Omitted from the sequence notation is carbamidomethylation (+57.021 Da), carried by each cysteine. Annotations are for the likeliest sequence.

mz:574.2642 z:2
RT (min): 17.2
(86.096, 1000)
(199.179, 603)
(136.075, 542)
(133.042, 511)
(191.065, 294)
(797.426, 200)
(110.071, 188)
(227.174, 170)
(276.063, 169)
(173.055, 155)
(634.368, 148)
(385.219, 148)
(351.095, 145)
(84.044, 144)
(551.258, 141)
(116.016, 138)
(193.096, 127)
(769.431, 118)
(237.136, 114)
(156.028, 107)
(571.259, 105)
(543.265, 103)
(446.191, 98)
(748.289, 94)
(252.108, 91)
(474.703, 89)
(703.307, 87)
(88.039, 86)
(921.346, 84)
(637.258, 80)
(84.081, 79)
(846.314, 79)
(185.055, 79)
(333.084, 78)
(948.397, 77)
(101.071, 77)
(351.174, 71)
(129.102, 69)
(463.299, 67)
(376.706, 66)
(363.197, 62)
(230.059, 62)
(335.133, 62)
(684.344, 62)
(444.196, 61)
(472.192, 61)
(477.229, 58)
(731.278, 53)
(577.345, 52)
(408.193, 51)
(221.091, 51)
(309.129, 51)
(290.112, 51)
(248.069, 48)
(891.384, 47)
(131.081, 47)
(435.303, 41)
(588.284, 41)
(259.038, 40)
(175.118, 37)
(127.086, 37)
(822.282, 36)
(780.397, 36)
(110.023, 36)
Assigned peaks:
86.10: L/I immonium
88.04: D immonium
110.07: H immonium
133.04: C(cam) immonium
136.08: Y immonium
173.06: y2-H2O
191.07: y2
193.10: internal GY-CO
199.18: a2
221.09: internal GY
227.17: b2
248.07: internal CD-CO
252.11: internal HN
276.06: internal CD
309.13: internal HNG
333.08: y3-H2O
335.13: internal NGY
351.10: y3
351.17: internal VHN
435.30: a4
463.30: b4
472.19: internal HNGY
577.35: b5
634.37: b6
769.43: a7
780.40: b7-NH3
797.43: b7
822.28: y7
921.35: y8
First choice: LIVHNGYCDG
P(correct): 0.99
Elemental formula: C49H74N14O16S
Precursor mass error: +0.9 ppm
Matched intensity: 66%
Cleavages seen: 7 of 9
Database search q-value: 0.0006
Taxon: Homo sapiens
Neutral mass: 1146.514 Da
Specificity: one end was not made by the enzyme

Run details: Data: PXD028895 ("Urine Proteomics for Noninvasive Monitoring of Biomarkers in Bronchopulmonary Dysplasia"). Sample source (organism): Homo sapiens. Conditions of this sample: material: urine; time: within 72 hours of birth; extract: MStern Blotting tryptic digest. Cleaved with trypsin. Fragmentation: HCD; instrument: Q Exactive.